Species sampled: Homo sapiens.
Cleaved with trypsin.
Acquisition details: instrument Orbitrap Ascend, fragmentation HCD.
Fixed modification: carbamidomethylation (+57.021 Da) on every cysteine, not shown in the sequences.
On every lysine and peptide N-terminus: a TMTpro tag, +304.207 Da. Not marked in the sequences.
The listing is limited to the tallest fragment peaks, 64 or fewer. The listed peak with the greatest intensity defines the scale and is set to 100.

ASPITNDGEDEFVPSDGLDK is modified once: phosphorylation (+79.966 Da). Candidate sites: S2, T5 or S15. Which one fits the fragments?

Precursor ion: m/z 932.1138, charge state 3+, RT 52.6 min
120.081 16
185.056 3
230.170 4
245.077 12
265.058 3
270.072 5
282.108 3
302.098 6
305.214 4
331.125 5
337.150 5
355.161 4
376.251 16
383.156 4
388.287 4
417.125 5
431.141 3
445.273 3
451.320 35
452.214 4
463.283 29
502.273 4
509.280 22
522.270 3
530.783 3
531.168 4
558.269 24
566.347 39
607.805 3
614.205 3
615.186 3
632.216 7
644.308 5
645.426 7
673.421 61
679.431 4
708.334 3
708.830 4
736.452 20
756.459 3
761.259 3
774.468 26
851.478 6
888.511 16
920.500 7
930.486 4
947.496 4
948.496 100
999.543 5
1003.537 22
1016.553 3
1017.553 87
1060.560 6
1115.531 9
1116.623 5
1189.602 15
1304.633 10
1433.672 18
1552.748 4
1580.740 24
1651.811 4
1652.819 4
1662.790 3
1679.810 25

When tested against y7++ at 558.269, b5 at 774.468 and b13 at 1679.810, the placement at S15 holds and the placement at T5 does not. Placement on S15 fits b2 at 463.283, b4 at 673.421 and b5 at 774.468; placement on S2 does not. S15 is the site: ASPITNDGEDEFVPS[Phospho]DGLDK.

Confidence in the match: 99%
Annotated peaks: 120.081 = immonium F, 245.077 = internal ED, 265.058 = internal PS[Phospho], 302.098 = internal DGE, 305.214 = intact tag, 331.125 = internal TND, 376.251 = b1, 417.125 = internal DGED, 431.141 = internal GEDE, 445.273 = b2-H2O, 451.320 = y1, 463.283 = b2, 509.280 = y7-H3PO4++, 558.269 = y7++, 566.347 = y2, 607.805 = y8++, 645.426 = a4, 673.421 = b4, 679.431 = y3, 736.452 = y4, 756.459 = b5-H2O, 774.468 = b5, 851.478 = y5, 888.511 = b6, 920.500 = y6-H3PO4, 1003.537 = b7, 1017.553 = y7-H3PO4, 1060.560 = b8, 1115.531 = y7, 1116.623 = y8-H3PO4, 1189.602 = b9, 1304.633 = b10, 1433.672 = b11, 1552.748 = a12, 1580.740 = b12, 1651.811 = a13, 1652.819 = a13 isotope, 1662.790 = b13-NH3, 1679.810 = b13